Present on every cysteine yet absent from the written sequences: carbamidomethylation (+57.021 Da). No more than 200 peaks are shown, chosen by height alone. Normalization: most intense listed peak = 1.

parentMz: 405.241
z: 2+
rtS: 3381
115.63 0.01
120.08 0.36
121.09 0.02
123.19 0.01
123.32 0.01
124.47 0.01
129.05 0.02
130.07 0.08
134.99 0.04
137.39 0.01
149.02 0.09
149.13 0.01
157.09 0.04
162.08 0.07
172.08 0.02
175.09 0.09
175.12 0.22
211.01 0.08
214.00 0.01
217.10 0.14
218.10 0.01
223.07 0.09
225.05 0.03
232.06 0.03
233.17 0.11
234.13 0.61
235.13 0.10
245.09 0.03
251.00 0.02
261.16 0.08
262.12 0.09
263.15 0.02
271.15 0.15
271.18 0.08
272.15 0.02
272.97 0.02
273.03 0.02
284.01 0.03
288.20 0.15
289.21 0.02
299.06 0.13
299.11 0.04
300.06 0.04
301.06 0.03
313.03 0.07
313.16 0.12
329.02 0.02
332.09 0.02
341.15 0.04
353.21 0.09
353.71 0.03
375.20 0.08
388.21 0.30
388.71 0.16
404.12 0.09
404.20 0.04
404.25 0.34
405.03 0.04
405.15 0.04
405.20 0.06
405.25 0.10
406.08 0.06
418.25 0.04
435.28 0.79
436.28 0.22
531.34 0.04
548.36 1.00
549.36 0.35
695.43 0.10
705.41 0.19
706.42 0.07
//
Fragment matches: 175.12: y1; 288.20: y2; 435.28: y3; 548.36: y4; 695.43: y5; 262.12: b2; 375.20: b3; 271.18: y2-NH3; 418.25: y3-NH3; 531.34: y4-NH3; 245.09: b2-NH3; 234.13: a2; 233.17: int FL-CO; 261.16: int FL; 120.08: imm(F); 121.09: imm(F) isotope; 235.13: a2 isotope; 289.21: y2 isotope; 436.28: y3 isotope; 549.36: y4 isotope
Peptide call: NFLFLR
Probability: 99%
Competing matches: nothing close
Formula: C40H60N10O8
Intensity explained: 58%
Protein match: tRNA methyltransferase 10 homolog C (TRMT10C, Q7L0Y3)
Organism: Homo sapiens
Measured neutral mass: 808.467 Da
Order taken from the database: none

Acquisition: This one is from Homo sapiens. The protease here was trypsin. Fragmentation was carried out by HCD.